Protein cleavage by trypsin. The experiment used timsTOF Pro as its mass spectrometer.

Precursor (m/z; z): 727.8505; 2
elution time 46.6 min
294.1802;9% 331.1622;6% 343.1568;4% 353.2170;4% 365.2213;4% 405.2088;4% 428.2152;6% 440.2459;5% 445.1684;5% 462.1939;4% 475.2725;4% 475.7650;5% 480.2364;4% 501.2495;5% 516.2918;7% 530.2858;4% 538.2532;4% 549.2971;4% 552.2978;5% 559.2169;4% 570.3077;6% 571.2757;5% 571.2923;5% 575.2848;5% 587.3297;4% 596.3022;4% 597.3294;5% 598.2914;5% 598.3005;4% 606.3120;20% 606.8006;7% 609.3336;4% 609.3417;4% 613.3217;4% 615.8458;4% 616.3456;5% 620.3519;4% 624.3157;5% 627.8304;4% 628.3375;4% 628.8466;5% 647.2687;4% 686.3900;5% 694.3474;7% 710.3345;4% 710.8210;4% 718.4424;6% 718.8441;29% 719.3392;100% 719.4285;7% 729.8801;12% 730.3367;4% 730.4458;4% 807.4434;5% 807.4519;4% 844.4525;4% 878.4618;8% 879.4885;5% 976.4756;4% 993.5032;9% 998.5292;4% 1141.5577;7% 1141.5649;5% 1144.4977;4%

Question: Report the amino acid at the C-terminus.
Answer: Lysine (K)

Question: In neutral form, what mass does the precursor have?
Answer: Evaluating 2 × (m/z − 1.00728) gives 1453.686 Da.

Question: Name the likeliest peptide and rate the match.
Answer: QDAFDAIRDEFK, probability 0.99

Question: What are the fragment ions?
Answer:
- y2+, 294.1802
- y3-H2O+, 405.2088
- b4-NH3+, 445.1684
- b4+, 462.1939
- y4+, 538.2532
- b5-H2O+, 559.2169
- y10++, 606.3120
- y5+, 694.3474
- prec-H2O++, 718.8441
- prec-NH3++, 719.3392
- y6+, 807.4434
- y7+, 878.4618
- y8-NH3+, 976.4756
- y8+, 993.5032
- b10-NH3+, 1144.4977

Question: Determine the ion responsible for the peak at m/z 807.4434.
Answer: The signal at m/z 807.4434 is annotated y6+: the last 6 residues (IRDEFK), charge 1+.